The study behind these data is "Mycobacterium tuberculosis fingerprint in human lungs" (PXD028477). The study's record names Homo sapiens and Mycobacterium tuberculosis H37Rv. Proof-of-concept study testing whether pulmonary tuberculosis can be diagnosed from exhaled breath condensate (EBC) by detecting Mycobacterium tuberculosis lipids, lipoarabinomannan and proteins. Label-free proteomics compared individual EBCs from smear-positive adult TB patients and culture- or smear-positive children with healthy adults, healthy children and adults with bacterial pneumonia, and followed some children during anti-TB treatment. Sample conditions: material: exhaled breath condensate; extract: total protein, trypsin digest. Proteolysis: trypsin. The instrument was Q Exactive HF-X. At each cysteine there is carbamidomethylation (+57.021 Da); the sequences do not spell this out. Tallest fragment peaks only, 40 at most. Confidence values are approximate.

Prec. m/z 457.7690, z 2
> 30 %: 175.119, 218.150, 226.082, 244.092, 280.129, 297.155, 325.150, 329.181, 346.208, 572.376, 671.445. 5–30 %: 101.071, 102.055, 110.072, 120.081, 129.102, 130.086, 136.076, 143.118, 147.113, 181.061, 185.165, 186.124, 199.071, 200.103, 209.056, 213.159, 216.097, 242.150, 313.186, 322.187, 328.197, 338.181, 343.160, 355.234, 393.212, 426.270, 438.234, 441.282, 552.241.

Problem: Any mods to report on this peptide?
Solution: No modification to report.

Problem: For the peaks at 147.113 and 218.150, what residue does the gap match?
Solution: Here the gap is 71.037, a match for alanine (A) with its residue mass of 71.037.

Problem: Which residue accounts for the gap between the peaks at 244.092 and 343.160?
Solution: Gap: 99.068 | Match: valine (V) | Residue mass: 99.068

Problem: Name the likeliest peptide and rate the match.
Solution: ENVLLQAK - almost certain

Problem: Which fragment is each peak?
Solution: {"101.071": "imm Q", "102.055": "a1", "129.102": "y1-H2O", "130.086": "y1-NH3", "147.113": "y1", "185.165": "int VL-CO", "200.103": "int QA", "213.159": "int VL", "216.097": "a2", "218.150": "y2", "226.082": "b2-H2O", "242.150": "int LQ", "244.092": "b2", "313.186": "int LQA", "325.150": "b3-H2O", "328.197": "y3-H2O", "329.181": "y3-NH3", "343.160": "b3", "346.208": "y3", "355.234": "int LLQ", "426.270": "int LLQA", "438.234": "b4-H2O", "441.282": "y4-H2O", "572.376": "y5", "671.445": "y6"}

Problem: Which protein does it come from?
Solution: Conserved protein (Rv3705c, I6XI06, Mycobacterium tuberculosis), residues 184 to 191.

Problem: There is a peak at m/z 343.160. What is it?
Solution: The m/z 343.160 peak is b3, meaning the first 3 residues (ENV), charge 1+.